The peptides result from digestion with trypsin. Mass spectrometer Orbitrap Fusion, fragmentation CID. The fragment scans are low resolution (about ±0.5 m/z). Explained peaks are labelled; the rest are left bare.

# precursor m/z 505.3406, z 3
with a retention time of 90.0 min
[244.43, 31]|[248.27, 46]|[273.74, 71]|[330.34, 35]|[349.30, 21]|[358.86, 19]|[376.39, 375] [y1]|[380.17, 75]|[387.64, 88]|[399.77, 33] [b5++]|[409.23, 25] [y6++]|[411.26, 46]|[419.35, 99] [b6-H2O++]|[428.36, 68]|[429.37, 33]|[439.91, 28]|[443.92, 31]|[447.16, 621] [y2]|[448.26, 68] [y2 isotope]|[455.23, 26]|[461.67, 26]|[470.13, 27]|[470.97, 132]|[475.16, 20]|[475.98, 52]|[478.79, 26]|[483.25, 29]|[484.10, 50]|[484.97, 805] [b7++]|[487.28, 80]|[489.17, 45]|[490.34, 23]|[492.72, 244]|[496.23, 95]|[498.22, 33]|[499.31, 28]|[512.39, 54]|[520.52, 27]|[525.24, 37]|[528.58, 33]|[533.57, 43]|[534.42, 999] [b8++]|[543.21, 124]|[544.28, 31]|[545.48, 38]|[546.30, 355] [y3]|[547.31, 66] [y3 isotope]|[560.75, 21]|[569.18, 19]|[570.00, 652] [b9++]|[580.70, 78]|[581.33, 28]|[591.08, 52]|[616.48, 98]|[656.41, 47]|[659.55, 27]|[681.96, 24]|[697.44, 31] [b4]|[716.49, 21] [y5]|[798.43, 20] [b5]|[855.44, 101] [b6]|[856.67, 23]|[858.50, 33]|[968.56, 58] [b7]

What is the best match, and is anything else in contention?
[TMT6plex]-LALK[Acetyl]TGIVAK[TMT6plex] (confidence 0.99)

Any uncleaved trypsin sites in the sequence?
No missed sites.